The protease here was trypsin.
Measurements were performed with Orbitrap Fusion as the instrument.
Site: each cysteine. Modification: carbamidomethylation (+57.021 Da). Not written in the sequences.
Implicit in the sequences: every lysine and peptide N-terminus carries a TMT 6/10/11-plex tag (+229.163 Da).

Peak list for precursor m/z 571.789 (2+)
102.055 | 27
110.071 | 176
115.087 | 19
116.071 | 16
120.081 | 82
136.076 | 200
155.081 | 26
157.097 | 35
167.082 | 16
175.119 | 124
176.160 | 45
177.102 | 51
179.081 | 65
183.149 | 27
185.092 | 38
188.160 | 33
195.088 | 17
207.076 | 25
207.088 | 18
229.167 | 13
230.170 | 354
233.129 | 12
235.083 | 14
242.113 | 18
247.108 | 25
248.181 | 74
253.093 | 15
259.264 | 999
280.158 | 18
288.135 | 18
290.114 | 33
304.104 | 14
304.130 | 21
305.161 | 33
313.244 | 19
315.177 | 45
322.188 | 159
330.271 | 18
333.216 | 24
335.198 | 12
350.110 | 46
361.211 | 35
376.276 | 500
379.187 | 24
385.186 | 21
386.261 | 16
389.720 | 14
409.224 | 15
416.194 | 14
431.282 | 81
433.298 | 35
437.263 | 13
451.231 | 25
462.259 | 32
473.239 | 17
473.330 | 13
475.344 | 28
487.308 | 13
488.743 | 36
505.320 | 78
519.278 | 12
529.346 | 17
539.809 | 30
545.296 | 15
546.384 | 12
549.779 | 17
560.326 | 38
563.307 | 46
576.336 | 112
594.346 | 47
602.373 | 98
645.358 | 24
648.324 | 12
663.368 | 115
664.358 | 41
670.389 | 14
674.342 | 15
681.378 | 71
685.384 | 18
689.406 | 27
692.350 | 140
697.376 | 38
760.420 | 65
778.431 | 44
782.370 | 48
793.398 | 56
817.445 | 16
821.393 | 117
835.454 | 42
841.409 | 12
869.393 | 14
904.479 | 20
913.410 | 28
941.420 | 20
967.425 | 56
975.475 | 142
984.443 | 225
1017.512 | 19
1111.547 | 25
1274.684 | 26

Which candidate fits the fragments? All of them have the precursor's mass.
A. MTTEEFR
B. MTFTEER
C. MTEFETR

Best fit: A
Tally of matched b and y ions: 9 for A, 4 for B and 4 for C.

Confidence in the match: near certain, 99%
Peak assignments: 175.119 -> y1, 322.188 -> y2, 451.231 -> y3, 782.370 -> y6, 361.211 -> b1, 462.259 -> b2, 563.307 -> b3, 692.350 -> b4, 821.393 -> b5, 305.161 -> y2-NH3, 545.296 -> b3-H2O, 674.342 -> b4-H2O, 333.216 -> a1, 664.358 -> a4, 793.398 -> a5, 102.055 -> E immonium, 120.081 -> F immonium, 230.170 -> cleaved tag